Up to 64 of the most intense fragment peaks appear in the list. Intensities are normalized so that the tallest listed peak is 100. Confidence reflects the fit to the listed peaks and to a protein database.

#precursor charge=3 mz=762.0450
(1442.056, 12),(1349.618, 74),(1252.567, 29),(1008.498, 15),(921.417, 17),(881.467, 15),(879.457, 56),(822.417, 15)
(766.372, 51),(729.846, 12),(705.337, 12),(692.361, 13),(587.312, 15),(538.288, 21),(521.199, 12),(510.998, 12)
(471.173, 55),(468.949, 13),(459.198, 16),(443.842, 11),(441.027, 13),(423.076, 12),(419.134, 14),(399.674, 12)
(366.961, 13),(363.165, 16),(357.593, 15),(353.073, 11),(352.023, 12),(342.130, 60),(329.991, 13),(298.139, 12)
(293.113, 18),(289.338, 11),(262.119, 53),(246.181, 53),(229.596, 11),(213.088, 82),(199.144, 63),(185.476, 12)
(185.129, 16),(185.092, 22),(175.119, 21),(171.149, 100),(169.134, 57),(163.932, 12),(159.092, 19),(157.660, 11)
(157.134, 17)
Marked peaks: 246.181: y2 +VK, 538.288: y4 +YE, 766.372: y6 +NN, 879.457: y7 +L, 1008.498: y8 +E, 1252.567: y10 +DE, 1349.618: y11 +P, 199.144: b2 +VV, 822.417: b7, 171.149: a2, 342.130: int PDE, 363.165: int FNT, 471.173: int PDEE, 521.199: int NNYE
Potential peptides:
1. VVFNFNTLPDEELNNYEVK (0.99)
Modifications: none; Molecular formula: C104H154N24O34; Monoisotopic mass: 2283.1059 Da; Explained intensity: 49%; Cleavages seen: 9 of 18; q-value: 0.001; Neutral mass: 2283.113 Da; Order not shown by the fragments: F3-T7, D10-E11, Y16-E17, V18-K19

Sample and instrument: The proteins were cleaved with trypsin. The experiment used Q Exactive as its mass spectrometer.